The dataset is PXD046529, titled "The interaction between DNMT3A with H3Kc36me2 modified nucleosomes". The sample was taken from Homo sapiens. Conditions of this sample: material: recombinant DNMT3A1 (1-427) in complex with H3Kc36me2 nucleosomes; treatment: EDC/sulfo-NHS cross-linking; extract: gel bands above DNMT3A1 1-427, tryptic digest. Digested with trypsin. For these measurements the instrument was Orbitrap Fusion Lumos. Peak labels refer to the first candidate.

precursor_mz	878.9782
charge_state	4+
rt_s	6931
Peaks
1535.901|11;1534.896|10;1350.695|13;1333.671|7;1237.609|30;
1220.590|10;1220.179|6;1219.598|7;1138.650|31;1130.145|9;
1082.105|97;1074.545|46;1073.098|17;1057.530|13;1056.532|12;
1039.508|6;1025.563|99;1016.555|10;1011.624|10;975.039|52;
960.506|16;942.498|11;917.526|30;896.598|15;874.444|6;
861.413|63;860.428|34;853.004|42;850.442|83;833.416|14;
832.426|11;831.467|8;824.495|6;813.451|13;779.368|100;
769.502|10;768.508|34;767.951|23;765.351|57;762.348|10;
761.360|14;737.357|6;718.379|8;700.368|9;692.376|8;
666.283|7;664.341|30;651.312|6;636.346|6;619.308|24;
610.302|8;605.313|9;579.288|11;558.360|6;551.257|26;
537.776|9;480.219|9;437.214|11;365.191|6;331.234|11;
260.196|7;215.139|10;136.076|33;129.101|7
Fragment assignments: y2+ = 260.196; y3+ = 331.234; y6+ = 558.360; y9+ = 896.598; y10+ = 1011.624; y15+ = 1534.896; y15++ = 767.951; y16++ = 824.495; y17++ = 853.004; y18++ = 917.526; y19++ = 975.039; y20++ = 1025.563; y21++ = 1082.105; y22++ = 1138.650; y23++ = 1220.179; b6+ = 718.379; b7+ = 831.467; b8+ = 960.506; b9+ = 1074.545; b9++ = 537.776; b10+ = 1237.609; b10++ = 619.308; b11+ = 1350.695; y1-H2O+ = 129.101; y20-H2O++ = 1016.555; y21-H2O++ = 1073.098; y22-NH3++ = 1130.145; b6-H2O+ = 700.368; b7-H2O+ = 813.451; b8-H2O+ = 942.498; b9-H2O+ = 1056.532; b9-NH3+ = 1057.530; b10-H2O+ = 1219.598; b10-NH3+ = 1220.590; b10-H2O++ = 610.302; b11-NH3+ = 1333.671; a2+ = 215.139; imm. Y = 136.076; y15+ isotope = 1535.901
Assignment: ELAKEFLENYLLTDEGLE(-h2o)AVNKDKPLGAVALK (prob. 75%); alternatively ELAKEFLENYLLTDEGLEAVNKD(-h2o)KPLGAVALK (prob. 5%)
These differ only in where the modification sits.
Measured neutral mass: 3511.884 Da